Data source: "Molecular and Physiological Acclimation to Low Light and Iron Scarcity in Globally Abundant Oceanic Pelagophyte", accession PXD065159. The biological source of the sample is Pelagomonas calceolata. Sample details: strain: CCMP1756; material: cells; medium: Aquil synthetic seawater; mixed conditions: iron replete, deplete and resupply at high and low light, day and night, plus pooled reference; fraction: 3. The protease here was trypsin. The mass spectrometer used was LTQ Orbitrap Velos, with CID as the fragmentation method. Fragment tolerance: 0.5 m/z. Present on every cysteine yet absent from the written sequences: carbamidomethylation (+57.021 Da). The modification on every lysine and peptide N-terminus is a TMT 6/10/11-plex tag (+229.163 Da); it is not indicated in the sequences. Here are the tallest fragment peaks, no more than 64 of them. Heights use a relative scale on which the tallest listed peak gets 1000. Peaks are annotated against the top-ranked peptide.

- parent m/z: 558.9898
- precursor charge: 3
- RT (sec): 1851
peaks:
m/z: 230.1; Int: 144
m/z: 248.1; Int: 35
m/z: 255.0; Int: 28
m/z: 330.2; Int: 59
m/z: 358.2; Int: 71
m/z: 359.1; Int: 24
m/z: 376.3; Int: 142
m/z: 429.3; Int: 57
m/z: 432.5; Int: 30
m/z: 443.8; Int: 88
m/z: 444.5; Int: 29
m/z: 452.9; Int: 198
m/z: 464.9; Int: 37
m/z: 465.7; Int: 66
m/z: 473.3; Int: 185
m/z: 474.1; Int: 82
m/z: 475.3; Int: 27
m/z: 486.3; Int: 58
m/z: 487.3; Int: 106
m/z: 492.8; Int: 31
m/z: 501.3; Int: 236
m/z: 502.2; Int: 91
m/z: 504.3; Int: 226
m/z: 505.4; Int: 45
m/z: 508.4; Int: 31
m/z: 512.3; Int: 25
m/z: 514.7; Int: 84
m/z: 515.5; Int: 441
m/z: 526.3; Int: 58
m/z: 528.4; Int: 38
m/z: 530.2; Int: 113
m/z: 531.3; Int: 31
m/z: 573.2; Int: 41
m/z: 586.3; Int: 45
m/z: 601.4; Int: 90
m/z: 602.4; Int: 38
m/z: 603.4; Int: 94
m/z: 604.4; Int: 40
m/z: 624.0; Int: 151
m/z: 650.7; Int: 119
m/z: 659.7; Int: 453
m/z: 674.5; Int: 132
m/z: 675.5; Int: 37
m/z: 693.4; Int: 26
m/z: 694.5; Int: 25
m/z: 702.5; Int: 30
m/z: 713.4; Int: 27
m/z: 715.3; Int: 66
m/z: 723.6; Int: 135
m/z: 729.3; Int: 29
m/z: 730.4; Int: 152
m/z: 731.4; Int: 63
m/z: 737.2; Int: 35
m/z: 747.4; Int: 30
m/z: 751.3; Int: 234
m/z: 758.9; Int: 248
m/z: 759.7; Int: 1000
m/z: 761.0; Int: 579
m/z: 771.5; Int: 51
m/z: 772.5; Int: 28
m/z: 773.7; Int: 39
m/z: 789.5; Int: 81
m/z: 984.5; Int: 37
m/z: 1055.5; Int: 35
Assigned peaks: 330.2 [a1] | 376.3 [y1] | 429.3 [b2] | 443.8 [b6^2] | 473.3 [y6^2] | 486.3 [y2-H2O] | 487.3 [y2-NH3] | 501.3 [b7^2] | 504.3 [y2] | 505.4 [y2 isotope] | 512.3 [b3-H2O] | 530.2 [b3] | 531.3 [b3 isotope] | 601.4 [b4] | 602.4 [b4 isotope] | 603.4 [y3] | 604.4 [y3 isotope] | 624.0 [y9^2] | 650.7 [b10^2 or y10-H2O^2] | 659.7 [y10^2] | 674.5 [y4] | 675.5 [y4 isotope] | 713.4 [b5-NH3] | 730.4 [b5] | 731.4 [b5 isotope] | 771.5 [y5-H2O] | 789.5 [y5] | 984.5 [b7-NH3] | 1055.5 [b8-NH3]
Peptide candidates:
- QATAERDAVQK: 0.99
Calculated mass: 1673.9466 Da | Precursor error: +0.6 ppm | Backbone bonds with an ion: 10 of 10 | Neutral mass: 1673.948 Da | Order taken from the database: none